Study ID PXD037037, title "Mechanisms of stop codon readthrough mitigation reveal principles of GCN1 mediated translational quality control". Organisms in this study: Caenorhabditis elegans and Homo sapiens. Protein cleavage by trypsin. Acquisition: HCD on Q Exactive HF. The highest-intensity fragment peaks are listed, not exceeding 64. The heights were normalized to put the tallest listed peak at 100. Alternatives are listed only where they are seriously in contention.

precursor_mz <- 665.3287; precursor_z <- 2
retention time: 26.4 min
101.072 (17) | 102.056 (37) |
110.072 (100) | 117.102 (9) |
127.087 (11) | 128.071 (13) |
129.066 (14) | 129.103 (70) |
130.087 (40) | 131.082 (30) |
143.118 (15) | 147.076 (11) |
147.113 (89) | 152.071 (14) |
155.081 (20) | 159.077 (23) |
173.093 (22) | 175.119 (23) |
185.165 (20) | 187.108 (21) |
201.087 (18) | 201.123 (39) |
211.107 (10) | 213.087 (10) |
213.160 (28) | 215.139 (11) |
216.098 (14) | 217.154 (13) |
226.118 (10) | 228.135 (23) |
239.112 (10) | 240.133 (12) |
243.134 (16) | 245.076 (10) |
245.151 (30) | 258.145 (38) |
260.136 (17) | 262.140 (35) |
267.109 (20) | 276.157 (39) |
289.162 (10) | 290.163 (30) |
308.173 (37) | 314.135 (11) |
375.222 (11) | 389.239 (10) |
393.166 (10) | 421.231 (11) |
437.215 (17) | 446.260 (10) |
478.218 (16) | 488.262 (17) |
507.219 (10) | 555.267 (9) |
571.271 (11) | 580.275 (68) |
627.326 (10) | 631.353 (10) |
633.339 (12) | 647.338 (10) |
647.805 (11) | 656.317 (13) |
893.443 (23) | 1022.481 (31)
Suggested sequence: GLHETC[+57.0215]K[+58.0055]ALDK (moderate)
Identified fragments:
- imm. E, 102.056
- imm. H, 110.072
- y1-H2O, 129.103
- y1-NH3, 130.087
- a2, 143.118
- y1, 147.113
- y2, 262.140
- b3-H2O, 290.163
- b3, 308.173
- y3, 375.222
- b4, 437.215
- y4, 446.260
- b8++, 478.218
- y9-H2O++, 571.271
- y9++, 580.275
- p-H2O++, 656.317
- y7, 893.443
- y8, 1022.481